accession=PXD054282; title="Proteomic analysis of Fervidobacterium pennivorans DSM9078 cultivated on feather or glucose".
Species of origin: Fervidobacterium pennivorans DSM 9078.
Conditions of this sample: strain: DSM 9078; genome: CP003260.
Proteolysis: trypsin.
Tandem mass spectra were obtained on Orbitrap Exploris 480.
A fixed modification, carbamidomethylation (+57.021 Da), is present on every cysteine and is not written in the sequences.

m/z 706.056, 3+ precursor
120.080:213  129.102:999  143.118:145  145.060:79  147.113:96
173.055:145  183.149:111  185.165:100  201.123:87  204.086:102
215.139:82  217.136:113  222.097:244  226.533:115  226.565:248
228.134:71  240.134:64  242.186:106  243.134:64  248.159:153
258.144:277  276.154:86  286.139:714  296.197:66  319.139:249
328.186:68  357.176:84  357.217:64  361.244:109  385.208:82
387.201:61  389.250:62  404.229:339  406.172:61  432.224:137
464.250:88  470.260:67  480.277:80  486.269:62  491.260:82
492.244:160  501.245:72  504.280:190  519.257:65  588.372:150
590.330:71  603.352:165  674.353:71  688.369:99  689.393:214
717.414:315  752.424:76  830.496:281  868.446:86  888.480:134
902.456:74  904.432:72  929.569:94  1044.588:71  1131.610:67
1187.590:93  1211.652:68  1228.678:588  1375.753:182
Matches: {"DGLVDIKFPSDVIENILTK": "almost certain"}
Theoretical neutral mass: 2115.1463 Da | Matched intensity: 60% | Protein match: Methyl-accepting chemotaxis protein (Ferpe_0367, H9UAG4) | Position in protein: 121-139 | Precursor neutral mass: 2115.146 Da | Residues whose order the peaks leave open: D1-G2, D5-I6, P9-S10, N15-I16
Assignments: 120.080 [imm. F], 129.102 [y1-H2O], 145.060 [a2], 147.113 [y1], 173.055 [b2], 215.139 [int. LT], 228.134 [int. NI], 242.186 [int. IK], 243.134 [int. IE], 248.159 [y2], 258.144 [a3], 286.139 [b3], 328.186 [int. LVD], 357.176 [int. IEN], 361.244 [y3], 385.208 [b4], 470.260 [int. IENI], 504.280 [int. DIKF], 588.372 [y5], 688.369 [y12++], 717.414 [y6], 752.424 [y13++], 830.496 [y7], 888.480 [b8], 929.569 [y8], 1044.588 [y9], 1187.590 [b11], 1211.652 [y11-NH3], 1228.678 [y11], 1375.753 [y12]